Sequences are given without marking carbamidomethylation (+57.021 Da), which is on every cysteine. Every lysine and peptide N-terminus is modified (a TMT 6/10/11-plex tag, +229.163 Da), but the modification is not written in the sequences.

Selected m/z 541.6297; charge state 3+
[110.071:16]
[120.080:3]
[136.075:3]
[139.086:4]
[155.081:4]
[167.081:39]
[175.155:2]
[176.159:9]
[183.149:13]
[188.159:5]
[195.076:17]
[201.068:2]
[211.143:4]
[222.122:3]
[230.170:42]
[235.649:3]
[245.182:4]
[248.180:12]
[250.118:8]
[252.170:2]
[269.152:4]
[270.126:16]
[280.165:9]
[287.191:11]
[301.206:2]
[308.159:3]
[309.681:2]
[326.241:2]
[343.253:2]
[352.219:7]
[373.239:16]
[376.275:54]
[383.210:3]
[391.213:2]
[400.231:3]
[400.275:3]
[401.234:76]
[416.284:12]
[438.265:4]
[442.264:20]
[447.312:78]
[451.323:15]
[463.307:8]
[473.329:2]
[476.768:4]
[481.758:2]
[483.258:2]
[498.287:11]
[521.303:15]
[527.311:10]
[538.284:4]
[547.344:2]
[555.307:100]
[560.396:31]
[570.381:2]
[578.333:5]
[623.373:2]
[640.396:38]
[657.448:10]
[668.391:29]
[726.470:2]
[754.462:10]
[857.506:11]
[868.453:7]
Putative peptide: GNPGIMS[Phospho]PLAK (prob. 99%)
Precursor error: +0.3 ppm
Explained intensity: 65%
Protein: AT-rich interactive domain-containing protein 5B (ARID5B, Q14865)
Protein positions: 682-692
Neutral mass: 1621.867 Da
Order not fixed by the main ion series: M6-S7
Annotation: int(PG) (155.081), int(PL-28) (183.149), int(PL) (211.143), cleaved tag (230.170), b1 (287.191), a2 (373.239), y1 (376.275), b2 (401.234), y2 (447.312), b3 (498.287), a4 (527.311), b4-17 (538.284), b4 (555.307), y3 (560.396), a5 (640.396), y4 (657.448), b5 (668.391), y5-98 (726.470), y6-98 (857.506), b7-98 (868.453)

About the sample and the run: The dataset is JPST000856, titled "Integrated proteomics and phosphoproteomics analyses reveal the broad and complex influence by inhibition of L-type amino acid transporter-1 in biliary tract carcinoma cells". The sample under study is from Homo sapiens. Sample details: strain: KKU-213; material: biliary tract cancer cells; extract: IMAC phosphopeptide enrichment. Digestion: trypsin. Note that the instrument was Q Exactive.